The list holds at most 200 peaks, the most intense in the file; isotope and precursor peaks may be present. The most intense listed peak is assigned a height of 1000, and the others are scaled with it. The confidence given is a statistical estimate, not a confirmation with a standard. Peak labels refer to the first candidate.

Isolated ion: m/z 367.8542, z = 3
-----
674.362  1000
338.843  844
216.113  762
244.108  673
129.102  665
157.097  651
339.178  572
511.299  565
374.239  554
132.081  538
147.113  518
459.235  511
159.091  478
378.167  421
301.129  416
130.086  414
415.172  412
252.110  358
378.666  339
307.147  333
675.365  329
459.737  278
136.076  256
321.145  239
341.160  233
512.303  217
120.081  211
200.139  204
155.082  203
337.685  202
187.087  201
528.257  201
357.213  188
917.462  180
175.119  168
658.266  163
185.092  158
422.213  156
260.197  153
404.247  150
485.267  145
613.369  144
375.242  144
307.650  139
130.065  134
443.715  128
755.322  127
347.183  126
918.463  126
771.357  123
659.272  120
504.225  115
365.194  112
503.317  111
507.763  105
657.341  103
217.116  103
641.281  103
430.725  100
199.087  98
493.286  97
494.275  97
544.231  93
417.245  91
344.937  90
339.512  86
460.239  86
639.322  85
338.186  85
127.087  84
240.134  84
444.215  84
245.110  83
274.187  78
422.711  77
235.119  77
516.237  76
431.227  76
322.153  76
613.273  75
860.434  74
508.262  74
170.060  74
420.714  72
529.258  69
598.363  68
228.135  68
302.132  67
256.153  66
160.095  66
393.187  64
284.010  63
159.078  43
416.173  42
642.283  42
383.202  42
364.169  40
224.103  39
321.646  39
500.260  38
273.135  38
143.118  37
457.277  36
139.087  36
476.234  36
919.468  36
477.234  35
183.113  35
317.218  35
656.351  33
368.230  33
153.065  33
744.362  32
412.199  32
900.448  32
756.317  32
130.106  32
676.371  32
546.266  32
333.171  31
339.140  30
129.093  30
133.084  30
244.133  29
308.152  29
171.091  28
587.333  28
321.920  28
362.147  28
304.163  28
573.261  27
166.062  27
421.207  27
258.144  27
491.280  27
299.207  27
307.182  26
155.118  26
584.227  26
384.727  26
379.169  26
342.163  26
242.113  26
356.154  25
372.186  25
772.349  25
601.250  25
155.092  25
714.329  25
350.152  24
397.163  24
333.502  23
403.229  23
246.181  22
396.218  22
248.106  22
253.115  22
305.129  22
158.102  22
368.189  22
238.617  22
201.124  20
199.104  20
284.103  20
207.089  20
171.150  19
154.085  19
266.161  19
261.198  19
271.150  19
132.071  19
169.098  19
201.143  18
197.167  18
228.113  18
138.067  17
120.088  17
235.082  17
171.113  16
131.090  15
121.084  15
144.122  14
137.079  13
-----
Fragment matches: y1 147.113 | y2 260.197 | y3 374.239 | y4 511.299 | y4(2+) 256.153 | y5 674.362 | y5(2+) 337.685 | y6 860.434 | y6(2+) 430.725 | y7 917.462 | y7(2+) 459.235 | y8(2+) 507.763 | y8(3+) 338.843 | b2 185.092 | b3 242.113 | y1-H2O 129.102 | y1-NH3 130.086 | y3-NH3 357.213 | y4-H2O 493.286 | y4-NH3 494.275 | y5-NH3 657.341 | y6-NH3(2+) 422.213 | b3-H2O 224.103 | a2 157.097 | int. PGW 341.160 | int. HNL 365.194 | int. YHN 415.172 | int. PGWY 504.225 | int. YHNL 528.257 | int. GWYH 544.231 | int. WYHN 601.250 | int. PGWYH 641.281 | int. PGWYHN 755.322 | imm. Y 136.076 | imm. W 159.091 | y1-H2O iso1 130.106 | y1-NH3 iso1 131.090 | imm. Y iso1 137.079 | a2 iso1 158.102 | imm. W iso1 160.095 | y2 iso1 261.198 | y5(2+) iso1 338.186 | y8(3+) iso1 339.178 | y8(3+) iso2 339.512 | int. PGW iso1 342.163 | y3 iso1 375.242 | int. YHN iso1 416.173 | y6-NH3(2+) iso1 422.711 | y6(2+) iso1 431.227 | y7(2+) iso1 459.737 | y7(2+) iso2 460.239 | y8(2+) iso1 508.262 | y4 iso1 512.303 | int. YHNL iso1 529.258 | int. PGWYH iso1 642.283 | y5 iso1 675.365 | y5 iso2 676.371 | int. PGWYHN iso1 756.317 | y7 iso1 918.463 | y7 iso2 919.468
Candidates, best first:
#1 SPGWYHNLK	99%
Explained intensity: 54%
Bonds covered: 8 of 8
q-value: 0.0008
From protein: F420H(2)-dependent quinone reductase Rv1261c (Rv1261c, P9WP13)
Measured neutral mass: 1100.541 Da
Order not fixed by the main ion series: none

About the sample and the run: The sample analysed here came from Mycobacterium tuberculosis TBR27. Sample conditions: material: inner membrane domain fraction; medium: Middlebrook 7H9 with OADC. Protein digestion was performed with trypsin. Spectra from Q Exactive.